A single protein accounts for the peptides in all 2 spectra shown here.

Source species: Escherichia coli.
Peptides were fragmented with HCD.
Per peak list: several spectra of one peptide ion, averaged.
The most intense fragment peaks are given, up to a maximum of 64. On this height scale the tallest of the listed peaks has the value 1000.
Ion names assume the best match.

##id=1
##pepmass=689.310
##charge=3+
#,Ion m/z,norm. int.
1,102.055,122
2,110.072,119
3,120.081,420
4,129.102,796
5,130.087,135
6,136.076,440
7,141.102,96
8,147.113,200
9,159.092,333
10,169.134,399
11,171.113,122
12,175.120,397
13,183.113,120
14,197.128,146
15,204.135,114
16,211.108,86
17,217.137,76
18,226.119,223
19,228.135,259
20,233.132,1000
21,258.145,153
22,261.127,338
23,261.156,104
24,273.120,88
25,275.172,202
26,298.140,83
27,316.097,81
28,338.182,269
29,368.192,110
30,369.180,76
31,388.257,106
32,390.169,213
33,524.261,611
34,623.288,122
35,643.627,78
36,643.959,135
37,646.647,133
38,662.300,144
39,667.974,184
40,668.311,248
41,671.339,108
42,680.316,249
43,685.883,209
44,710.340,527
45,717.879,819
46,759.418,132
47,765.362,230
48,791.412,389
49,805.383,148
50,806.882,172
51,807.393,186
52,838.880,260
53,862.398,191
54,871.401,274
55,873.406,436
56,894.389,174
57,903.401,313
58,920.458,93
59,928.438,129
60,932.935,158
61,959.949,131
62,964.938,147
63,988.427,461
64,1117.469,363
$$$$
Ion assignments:
175.12: y1
338.18: y2
524.26: y3
710.34: y4
873.41: y5
988.43: y6
1117.47: y7
623.29: y8(2+)
680.32: y9(2+)
765.36: y11(2+)
838.88: y12(2+)
903.40: y13(2+)
959.95: y14(2+)
261.13: b2
390.17: b3
806.88: y12-CH4SO(2+)
871.40: y13-CH4SO(2+)
894.39: y13-H2O(2+)
197.13: b2-CH4SO
233.13: a2
667.97: parent-CH4SO(3+)
171.11: internal GL
228.14: internal LN
258.15: internal KE
102.06: immonium E
136.08: immonium Y
159.09: immonium W
668.31: parent-CH4SO(3+) isotope
807.39: y12-CH4SO(2+) isotope
Candidate: M(ox)LEM(ox)GLNKEDYWWYR
Conf.: confident, 99%
Other possibilities: n/a

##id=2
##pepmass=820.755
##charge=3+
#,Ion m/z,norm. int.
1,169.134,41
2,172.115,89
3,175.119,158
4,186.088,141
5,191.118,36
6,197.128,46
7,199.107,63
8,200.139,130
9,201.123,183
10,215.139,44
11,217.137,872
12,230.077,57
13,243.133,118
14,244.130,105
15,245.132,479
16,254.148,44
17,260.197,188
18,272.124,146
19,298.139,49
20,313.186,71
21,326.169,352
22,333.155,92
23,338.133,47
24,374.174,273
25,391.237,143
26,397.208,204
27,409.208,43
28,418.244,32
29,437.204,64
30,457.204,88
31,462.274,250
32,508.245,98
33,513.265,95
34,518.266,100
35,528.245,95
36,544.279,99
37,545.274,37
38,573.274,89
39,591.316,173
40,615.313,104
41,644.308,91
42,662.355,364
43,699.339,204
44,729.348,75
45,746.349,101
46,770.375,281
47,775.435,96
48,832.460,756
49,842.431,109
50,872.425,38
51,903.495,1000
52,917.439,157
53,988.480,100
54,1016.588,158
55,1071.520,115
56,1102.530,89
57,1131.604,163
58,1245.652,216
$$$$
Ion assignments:
260.20: y2
391.24: y3
462.27: y4
591.32: y5
662.36: y6
775.44: y7
832.46: y8
903.50: y9
1016.59: y10
1131.60: y11
1245.65: y12
245.13: b2
374.17: b3
699.34: b6
770.38: b7
917.44: b8
988.48: b9
1102.53: b10
217.14: a2
186.09: internal AN
215.14: internal LE-CO
230.08: internal ND
243.13: internal LE
272.12: internal AEA
313.19: internal AGLA
326.17: internal PEV
333.16: internal FAN
397.21: internal PEVA
457.20: internal NLND
544.28: internal PEVAF
615.31: internal PEVAFA
545.27: internal PEVAF isotope
Candidate: MLEPEVAFANLNDIAGLAEAMLK
Conf.: confident, 99%
Other possibilities: n/a

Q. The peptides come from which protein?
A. Asparagine--tRNA ligase (asnS, P0A8M0).

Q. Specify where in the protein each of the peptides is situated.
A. MLEPEVAFANLNDIAGLAEAMLK (249-271), MLEMGLNKEDYWWYR (407-421).

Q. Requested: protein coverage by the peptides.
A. The sequence coverage is 38 of 466 residues, equal to 8%.